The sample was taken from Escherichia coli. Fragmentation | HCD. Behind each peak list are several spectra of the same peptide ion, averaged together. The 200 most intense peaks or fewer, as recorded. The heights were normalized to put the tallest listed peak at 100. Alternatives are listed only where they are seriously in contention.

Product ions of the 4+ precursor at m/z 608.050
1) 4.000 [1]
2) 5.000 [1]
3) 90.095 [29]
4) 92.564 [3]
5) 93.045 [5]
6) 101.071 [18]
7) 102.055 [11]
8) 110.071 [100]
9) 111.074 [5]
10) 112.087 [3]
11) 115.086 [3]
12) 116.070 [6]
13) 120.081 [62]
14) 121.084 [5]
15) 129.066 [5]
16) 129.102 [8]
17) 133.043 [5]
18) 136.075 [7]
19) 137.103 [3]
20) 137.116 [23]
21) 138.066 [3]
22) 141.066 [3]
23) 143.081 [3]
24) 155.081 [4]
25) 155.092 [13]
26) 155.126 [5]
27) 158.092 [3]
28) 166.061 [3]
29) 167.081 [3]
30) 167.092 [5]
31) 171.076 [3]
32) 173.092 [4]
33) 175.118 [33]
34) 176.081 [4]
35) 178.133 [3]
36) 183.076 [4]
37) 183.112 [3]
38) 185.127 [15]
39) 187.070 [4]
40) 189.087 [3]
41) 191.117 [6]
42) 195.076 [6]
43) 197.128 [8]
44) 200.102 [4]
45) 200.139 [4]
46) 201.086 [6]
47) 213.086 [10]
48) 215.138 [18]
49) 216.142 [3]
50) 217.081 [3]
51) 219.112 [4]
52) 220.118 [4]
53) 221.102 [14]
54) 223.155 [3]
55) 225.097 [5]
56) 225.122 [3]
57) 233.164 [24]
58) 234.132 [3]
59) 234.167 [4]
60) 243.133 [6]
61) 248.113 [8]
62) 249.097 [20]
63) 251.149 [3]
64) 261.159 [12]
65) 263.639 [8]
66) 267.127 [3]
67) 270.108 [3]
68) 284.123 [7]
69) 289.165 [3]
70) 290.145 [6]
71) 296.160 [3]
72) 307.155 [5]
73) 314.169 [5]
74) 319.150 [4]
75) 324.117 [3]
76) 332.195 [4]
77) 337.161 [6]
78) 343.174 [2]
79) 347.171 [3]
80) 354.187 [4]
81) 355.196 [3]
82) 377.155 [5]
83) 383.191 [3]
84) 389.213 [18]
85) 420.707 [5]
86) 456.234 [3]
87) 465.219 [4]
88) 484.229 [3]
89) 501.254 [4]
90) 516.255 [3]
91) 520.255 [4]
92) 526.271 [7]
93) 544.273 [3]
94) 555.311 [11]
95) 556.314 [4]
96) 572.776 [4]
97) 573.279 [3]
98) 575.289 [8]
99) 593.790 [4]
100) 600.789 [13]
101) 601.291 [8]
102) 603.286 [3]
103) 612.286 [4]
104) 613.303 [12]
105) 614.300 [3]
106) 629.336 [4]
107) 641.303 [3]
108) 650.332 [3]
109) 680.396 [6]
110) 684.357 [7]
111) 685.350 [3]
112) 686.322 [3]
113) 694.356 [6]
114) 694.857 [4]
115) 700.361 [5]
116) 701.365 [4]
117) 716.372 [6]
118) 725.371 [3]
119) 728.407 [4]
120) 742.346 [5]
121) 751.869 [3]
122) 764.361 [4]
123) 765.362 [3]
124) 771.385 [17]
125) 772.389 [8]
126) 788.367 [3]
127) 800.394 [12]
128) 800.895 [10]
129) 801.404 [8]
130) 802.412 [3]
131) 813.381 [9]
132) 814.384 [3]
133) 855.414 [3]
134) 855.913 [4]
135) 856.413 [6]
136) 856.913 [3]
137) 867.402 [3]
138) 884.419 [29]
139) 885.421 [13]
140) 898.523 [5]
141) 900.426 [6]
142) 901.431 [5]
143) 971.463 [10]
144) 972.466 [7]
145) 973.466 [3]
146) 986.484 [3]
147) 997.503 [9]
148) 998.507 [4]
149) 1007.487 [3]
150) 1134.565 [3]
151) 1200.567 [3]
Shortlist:
1. IFAQHQPDAVM[Carbamidomethyl]HLAAESHVDR: 0.45
2. IFAQH[Carbamidomethyl]QPDAVMHLAAESHVDR: 0.25
3. IFAQHQPDAVMH[Carbamidomethyl]LAAESHVDR: 0.25
Positional isomers that this scan does not fully resolve.
Protein match: dTDP-glucose 4,6-dehydratase 1 (rfbB, P37759)
Fragment matches (first sequence): 175.118 y1 +R, 290.145 y2 +D, 389.213 y3 +V, 526.271 y4 +H, 263.639 y4^2, 613.303 y5 +S, 307.155 y5^2, 742.346 y6 +E, 813.381 y7 +A, 884.419 y8 +A, 997.503 y9 +L, 1134.565 y10 +H, 261.159 b2 +IF, 332.195 b3 +A, 725.371 b6 +QHQ, 158.092 y1-17, 354.187 b6-18^2, 800.394 b14-17^2, 900.426 b16-17^2, 233.164 a2, 115.086 int(AA-28), 143.081 int(AA), 173.092 int(AE-28), 183.076 int(AE-18), 185.127 int(LA), 187.070 int(DA), 189.087 int(ES-28), 191.117 int(FA-28), 200.102 int(AQ), 201.086 int(AE), 213.086 int(PD), 217.081 int(ES), 219.112 int(FA), 223.155 int(HL-28), 225.097 int(SH), 251.149 int(HL), 284.123 int(PDA), 337.161 int(AQH), 347.171 int(FAQ), 383.191 int(PDAV), 465.219 int(AQHQ), 484.229 int(FAQH), 101.071 immonium Q, 102.055 immonium E, 110.071 immonium H, 112.087 immonium R-17, 120.081 immonium F, 111.074 immonium H iso1, 121.084 immonium F iso1, 234.167 a2 iso1, 614.300 y5 iso1, 800.895 b14-17^2 iso1, 801.404 b14-17^2 iso2, 814.384 y7 iso1, 885.421 y8 iso1, 998.507 y9 iso1